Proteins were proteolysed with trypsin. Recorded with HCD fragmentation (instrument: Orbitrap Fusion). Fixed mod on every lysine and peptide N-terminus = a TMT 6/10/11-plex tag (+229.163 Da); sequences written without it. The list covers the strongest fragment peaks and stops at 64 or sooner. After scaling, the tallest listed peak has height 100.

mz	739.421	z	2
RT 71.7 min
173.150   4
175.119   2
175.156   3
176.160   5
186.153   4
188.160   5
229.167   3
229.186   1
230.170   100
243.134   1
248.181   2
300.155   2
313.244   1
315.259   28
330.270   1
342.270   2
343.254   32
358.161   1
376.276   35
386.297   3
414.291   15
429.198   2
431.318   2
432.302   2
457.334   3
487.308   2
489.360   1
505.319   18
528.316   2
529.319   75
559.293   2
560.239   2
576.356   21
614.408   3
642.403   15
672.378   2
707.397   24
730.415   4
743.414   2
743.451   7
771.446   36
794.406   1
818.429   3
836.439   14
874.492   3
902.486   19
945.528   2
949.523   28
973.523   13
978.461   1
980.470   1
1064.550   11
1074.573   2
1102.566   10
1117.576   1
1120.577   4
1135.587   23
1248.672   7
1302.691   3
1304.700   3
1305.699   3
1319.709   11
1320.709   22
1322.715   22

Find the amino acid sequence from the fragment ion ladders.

Precursor: m/z 739.421; charge: 2+; neutral mass: 1476.827 Da.

We read the y series from the C-terminus, starting from water plus a proton (19.018):
y1 376.276: +357.258 = K(+229.16)
y2 505.319: +129.043 = E
y3 576.356: +71.037 = A
y4 707.397: +131.041 = M
y5 836.439: +129.042 = E
y6 949.523: +113.084 = L/I
y7 1064.550: +115.027 = D
y8 1135.587: +71.037 = A
The gap from the last y ion to the whole peptide (MH+) is 342.25, which corresponds to L/I with the terminal +229.16

b ladder (N-terminus first), start = proton (1.007):
b1 343.254: +342.247 = L/I with the terminal +229.16
b2 414.291: +71.037 = A
b3 529.319: +115.028 = D
b4 642.403: +113.084 = L/I
b5 771.446: +129.043 = E
b6 902.486: +131.040 = M
b7 973.523: +71.037 = A
b8 1102.566: +129.043 = E
MH+ minus water minus the last b ion: 357.26 = K(+229.16)

Assigned peptide IADLEMAEK, theoretical mass 1476.826 Da. Telling L from I takes more than these masses.

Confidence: 99%
Annotation:
mz,ion
230.170,intact tag
243.134,int LE
300.155,int ADL
315.259,a1
343.254,b1
358.161,int DLE
376.276,y1
386.297,a2
414.291,b2
429.198,int ADLE
487.308,y2-H2O
505.319,y2
529.319,b3
559.293,y8-H2O++
576.356,y3
614.408,a4
642.403,b4
707.397,y4
730.415,prec-H2O++
743.451,a5
771.446,b5
818.429,y5-H2O
836.439,y5
874.492,a6
902.486,b6
945.528,a7
949.523,y6
973.523,b7
1064.550,y7
1074.573,a8
1102.566,b8
1117.576,y8-H2O
1135.587,y8